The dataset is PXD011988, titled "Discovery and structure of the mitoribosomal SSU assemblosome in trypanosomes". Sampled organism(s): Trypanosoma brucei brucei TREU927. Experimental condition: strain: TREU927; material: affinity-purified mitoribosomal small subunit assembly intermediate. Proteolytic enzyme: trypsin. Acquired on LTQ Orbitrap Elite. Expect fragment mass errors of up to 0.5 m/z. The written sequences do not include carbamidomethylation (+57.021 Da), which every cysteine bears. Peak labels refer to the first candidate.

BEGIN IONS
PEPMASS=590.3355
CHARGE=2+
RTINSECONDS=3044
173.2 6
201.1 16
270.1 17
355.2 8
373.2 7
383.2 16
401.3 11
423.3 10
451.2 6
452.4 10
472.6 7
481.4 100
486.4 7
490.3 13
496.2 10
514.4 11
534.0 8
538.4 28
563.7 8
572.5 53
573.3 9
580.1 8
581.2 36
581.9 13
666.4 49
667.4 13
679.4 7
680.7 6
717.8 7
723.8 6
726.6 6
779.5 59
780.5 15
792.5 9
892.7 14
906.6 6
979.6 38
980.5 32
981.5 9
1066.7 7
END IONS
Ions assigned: 423.3 is y3 +YLK | 538.4 is y4 +D | 666.4 is y5 +Q | 779.5 is y6 +L | 892.7 is y7 +L | 979.6 is y8 +S | 490.3 is y8^2 | 1066.7 is y9 +S | 534.0 is y9^2 | 201.1 is b2 +LS | 401.3 is b4 +SL | 514.4 is b5 +L | 481.4 is y8-18^2 | 270.1 is b3-18 | 383.2 is b4-18 | 173.2 is a2 | 373.2 is a4 | 486.4 is a5 | 581.2 is precursor-18^2 | 667.4 is y5 iso1 | 780.5 is y6 iso1
First choice: LSSLLQDYLK
Confidence: 99%
Could also be: none
Mods: none
Precursor error: +1.5 ppm
Intensity explained: 69%
Bonds covered: 7 of 9
From protein: Uncharacterized protein (Tb11.02.5780, Q384M7)
Species: Trypanosoma brucei
Precursor neutral mass: 1178.656 Da
Order not shown by the fragments: Y8-K10